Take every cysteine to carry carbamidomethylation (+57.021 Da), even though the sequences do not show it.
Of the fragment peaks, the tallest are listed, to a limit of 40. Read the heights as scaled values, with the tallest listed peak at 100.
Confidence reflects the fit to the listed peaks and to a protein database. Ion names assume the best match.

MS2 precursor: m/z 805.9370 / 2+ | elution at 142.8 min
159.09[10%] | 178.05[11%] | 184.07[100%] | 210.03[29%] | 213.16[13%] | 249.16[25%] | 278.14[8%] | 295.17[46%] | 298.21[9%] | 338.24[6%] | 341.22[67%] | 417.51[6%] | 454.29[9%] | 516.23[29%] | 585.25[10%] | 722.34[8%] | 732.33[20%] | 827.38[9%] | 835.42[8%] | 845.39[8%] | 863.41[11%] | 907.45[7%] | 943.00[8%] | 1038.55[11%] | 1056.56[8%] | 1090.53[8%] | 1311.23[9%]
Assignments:
- y2 +YL, 295.17
- b2 +LV, 213.16
- b3 +Q, 341.22
- b4 +L, 454.29
- b10, 1056.56
- b10-H2O, 1038.55
- PTTTD internal, 516.23
Rank 1: LVQLPTTTDSFLYL
Confidence: 90%
PTMs: none | Monoisotopic mass: 1609.8603 Da | Precursor error: -0.5 ppm | Intensity explained: 37% | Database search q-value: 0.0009 | Order not fixed by the main ion series: L1-V2, P5-S10, F11-L12, Y13-L14

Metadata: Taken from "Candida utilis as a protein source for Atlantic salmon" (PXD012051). The sample derives from Salmo salar. Conditions of this sample: material: blood plasma. Protein cleavage by trypsin. Acquisition instrument: Q Exactive.